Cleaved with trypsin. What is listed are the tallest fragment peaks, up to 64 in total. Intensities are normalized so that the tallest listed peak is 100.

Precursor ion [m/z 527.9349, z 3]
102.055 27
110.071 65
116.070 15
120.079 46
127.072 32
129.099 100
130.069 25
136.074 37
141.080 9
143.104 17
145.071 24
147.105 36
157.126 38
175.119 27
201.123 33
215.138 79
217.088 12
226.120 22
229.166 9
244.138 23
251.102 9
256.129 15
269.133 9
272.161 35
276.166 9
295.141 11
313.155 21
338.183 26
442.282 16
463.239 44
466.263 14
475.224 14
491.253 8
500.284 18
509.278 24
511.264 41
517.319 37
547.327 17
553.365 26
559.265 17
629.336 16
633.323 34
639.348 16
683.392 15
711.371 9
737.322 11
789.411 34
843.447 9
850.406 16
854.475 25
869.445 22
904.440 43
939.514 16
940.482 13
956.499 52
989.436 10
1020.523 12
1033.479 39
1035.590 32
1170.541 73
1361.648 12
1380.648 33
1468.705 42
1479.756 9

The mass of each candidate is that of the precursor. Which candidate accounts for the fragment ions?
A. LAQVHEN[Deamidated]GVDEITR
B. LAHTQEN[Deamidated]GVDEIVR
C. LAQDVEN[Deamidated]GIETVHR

Candidate A.

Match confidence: 99%
What each peak is: 102.055 [E immonium], 110.071 [H immonium], 175.119 [y1], 276.166 [y2], 500.284 [y4-H2O], 633.323 [y5], 789.411 [y7], 850.406 [b8], 904.440 [y8], 1033.479 [y9], 1170.541 [y10], 1380.648 [y12-NH3], 1468.705 [y13]